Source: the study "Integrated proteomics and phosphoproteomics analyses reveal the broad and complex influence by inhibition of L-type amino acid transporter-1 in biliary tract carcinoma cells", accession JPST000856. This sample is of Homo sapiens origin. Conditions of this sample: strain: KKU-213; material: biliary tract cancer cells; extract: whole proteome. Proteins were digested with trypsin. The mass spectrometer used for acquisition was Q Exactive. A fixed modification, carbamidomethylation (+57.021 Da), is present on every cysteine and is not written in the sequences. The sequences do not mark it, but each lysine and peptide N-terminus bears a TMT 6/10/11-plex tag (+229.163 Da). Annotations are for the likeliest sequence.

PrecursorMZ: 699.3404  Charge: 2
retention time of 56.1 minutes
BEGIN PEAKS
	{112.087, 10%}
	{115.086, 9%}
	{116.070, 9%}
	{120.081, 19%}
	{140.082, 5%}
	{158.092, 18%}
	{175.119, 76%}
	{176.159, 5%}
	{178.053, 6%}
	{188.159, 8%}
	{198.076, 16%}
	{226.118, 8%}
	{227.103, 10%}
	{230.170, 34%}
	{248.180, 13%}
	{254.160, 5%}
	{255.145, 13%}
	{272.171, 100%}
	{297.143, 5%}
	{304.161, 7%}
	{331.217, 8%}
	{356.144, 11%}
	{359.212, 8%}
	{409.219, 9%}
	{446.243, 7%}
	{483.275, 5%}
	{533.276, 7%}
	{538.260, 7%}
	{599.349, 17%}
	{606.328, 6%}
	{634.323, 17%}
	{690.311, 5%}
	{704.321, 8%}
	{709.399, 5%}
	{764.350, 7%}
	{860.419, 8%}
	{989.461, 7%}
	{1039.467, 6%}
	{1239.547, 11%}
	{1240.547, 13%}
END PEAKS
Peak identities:
imm R-NH3: 112.087
imm F: 120.081
y1-NH3: 158.092
y1: 175.119
intact tag: 230.170
a1: 331.217
internal PEE: 356.144
b1: 359.212
y3: 409.219
b2: 446.243
b3: 533.276
y4: 538.260
a4: 606.328
b4: 634.323
y6: 764.350
b6: 860.419
b7: 989.461
y9: 1039.467
Proposed sequence: ESSTPEEFSR
ID confidence: 99%
Modifications: only the fixed ones; Molecular formula: C56[13C]4H93N14[15N]O23; Monoisotopic mass: 1396.6673 Da; Error: -0.8 ppm; Intensity explained: 48%; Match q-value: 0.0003; Source protein: Citron Rho-interacting kinase (CIT, O14578); Protein positions: 1342-1351; Protein's organism: Homo sapiens; Neutral mass: 1396.666 Da